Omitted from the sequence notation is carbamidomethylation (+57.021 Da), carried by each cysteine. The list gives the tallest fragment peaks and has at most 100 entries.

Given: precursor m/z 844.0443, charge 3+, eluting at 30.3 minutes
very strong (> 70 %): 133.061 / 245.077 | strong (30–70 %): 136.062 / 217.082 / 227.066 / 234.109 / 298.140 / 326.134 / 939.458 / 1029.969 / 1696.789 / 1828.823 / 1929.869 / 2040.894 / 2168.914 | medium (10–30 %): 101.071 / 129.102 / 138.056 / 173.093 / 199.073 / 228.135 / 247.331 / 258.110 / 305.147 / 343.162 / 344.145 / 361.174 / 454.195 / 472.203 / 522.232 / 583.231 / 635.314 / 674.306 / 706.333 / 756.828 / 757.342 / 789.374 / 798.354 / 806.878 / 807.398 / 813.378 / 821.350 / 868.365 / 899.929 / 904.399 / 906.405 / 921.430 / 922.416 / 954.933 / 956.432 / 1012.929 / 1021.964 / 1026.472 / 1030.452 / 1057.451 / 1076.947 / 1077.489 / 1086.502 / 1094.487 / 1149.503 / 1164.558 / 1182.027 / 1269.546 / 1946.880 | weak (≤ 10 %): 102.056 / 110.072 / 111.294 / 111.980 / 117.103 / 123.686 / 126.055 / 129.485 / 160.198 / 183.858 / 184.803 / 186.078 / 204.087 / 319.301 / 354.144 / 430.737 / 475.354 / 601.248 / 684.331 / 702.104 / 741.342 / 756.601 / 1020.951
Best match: EDVQETDTSQKDQSPASHEIATN (prob. 0.99)
Formula: C101H160N30O46
Monoisotopic mass: 2529.1103 Da
Cleavages seen: 13 of 22
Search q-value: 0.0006
Order not fixed by the main ion series: E1-D2, D7-T8, S9-K11, D12-Q13, P15-S17, H18-I20
Peaks accounted for:
y_1 +N 133.061
y_2 +T 234.109
y_3 +A 305.147
y_6 +HEI 684.331
y_9 +PAS 939.458
y_10 +S 1026.472
y_12 +DQ 1269.546
y_15^2 +SQK 806.878
y_17 +DT 1828.823
y_18 +T 1929.869
y_19^2 +E 1029.969
b_2 +ED 245.077
b_3 +V 344.145
b_4 +Q 472.203
b_5 +E 601.248
y_9-H2O 921.430
y_9-NH3 922.416
y_15-NH3^2 798.354
y_16-NH3 1696.789
y_17-NH3^2 906.405
y_18-H2O^2 956.432
y_19-H2O 2040.894
y_19-H2O^2 1020.951
b_2-H2O 227.066
b_3-H2O 326.134
b_4-H2O 454.195
b_5-H2O 583.231
a_1 102.056
a_2 217.082
int. AT 173.093
int. VQ 228.135
int. QE 258.110
int. DVQ 343.162
int. SHE 354.144
int. PASHE 522.232
int. PASHEI 635.314
immonium Q 101.071
immonium H 110.072

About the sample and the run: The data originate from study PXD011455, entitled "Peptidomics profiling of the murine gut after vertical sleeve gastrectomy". Taxonomy: Mus musculus. Sample conditions: extract: 80% acetonitrile supernatant, HLB solid phase extraction, reduced and alkylated peptides. Was there a digestion step? No, the peptides were measured without protease treatment. Tandem mass spectra were obtained on Q Exactive.